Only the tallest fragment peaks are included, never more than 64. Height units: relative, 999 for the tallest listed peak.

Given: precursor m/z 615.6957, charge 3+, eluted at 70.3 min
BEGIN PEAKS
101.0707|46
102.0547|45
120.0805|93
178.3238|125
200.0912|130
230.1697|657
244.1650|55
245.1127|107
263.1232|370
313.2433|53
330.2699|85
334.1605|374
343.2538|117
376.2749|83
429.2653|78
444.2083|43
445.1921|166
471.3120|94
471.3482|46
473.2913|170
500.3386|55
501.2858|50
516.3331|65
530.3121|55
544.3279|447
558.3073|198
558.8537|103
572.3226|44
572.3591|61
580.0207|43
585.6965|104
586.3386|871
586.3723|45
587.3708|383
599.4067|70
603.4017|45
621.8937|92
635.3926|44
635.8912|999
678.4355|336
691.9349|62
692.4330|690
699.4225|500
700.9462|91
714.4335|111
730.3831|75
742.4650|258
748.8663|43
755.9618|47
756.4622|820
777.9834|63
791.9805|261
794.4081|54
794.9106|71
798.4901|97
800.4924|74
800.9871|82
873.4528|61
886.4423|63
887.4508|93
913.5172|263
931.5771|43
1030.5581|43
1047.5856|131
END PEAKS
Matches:
  (+229.16)-LQDLVDK(+100.02)LQSK(+229.16), 0.85
PTMs: a TMT 6/10/11-plex tag on the N-terminus, succinylation on K7 and a TMT 6/10/11-plex tag on K11
Precursor mass error: -0.4 ppm
Backbone bonds with an ion: 7 of 10
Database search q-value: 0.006
From protein: Myosin-1 (Myh1, Q5SX40)
Position in protein: 1871-1881
Protein's organism: Mus musculus
Measured neutral mass: 1844.065 Da
Order taken from the database: K7-S10
Peak annotations:
mz,ion
376.27,y1
1047.59,y6
343.25,b1
471.31,b2
586.34,b3
699.42,b4
798.49,b5
913.52,b6
1030.56,y6-NH3
101.07,imm. Q
230.17,intact tag

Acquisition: Organism of origin: Mus musculus. Recorded for this sample: strain: C57BL/6J; material: quadriceps muscle; extract: TiO2 phosphopeptide enrichment (acetyl-lysine flow-through); sex: female; mixed groups: young, aged, aged + Corylin, pooled reference. enzyme=trypsin. Acquisition was done on Orbitrap Fusion Lumos.